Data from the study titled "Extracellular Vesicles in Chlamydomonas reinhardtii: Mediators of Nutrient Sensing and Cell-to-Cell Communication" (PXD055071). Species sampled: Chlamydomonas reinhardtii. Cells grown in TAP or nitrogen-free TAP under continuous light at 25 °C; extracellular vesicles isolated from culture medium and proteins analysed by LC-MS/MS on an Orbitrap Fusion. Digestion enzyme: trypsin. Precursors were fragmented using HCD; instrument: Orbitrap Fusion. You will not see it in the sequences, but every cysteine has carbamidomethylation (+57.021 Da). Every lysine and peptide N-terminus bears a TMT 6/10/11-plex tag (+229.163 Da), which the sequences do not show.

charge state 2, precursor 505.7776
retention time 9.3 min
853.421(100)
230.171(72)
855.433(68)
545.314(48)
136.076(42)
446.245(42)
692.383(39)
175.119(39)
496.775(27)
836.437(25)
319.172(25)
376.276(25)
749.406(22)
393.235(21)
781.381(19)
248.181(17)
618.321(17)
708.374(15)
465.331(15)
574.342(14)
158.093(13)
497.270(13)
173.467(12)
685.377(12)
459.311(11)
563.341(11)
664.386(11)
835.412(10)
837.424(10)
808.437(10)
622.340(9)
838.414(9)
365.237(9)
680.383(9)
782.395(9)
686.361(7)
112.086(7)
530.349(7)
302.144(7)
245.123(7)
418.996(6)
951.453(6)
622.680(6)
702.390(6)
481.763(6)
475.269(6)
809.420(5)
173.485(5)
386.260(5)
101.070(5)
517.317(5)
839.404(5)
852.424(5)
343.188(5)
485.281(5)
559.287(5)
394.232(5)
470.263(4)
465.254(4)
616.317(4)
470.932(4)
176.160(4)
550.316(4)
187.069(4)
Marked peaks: intact tag at 230.171 | imm(Y) at 136.076 | b4 at 692.383 | y1 at 175.119 | prec-H2O(2+) at 496.775 | b6 at 836.437 | y3 at 319.172 | b5 at 749.406 | b1 at 393.235 | y6 at 618.321 | y1-NH3 at 158.093 | prec-NH3(2+) at 497.270 | b3 at 563.341 | a4 at 664.386 | a6 at 808.437 | a1 at 365.237 | imm(R-NH3) at 112.086 | y3-NH3 at 302.144 | y2-NH3 at 245.123
Proposed sequence: YIGEGSR, probability 0.80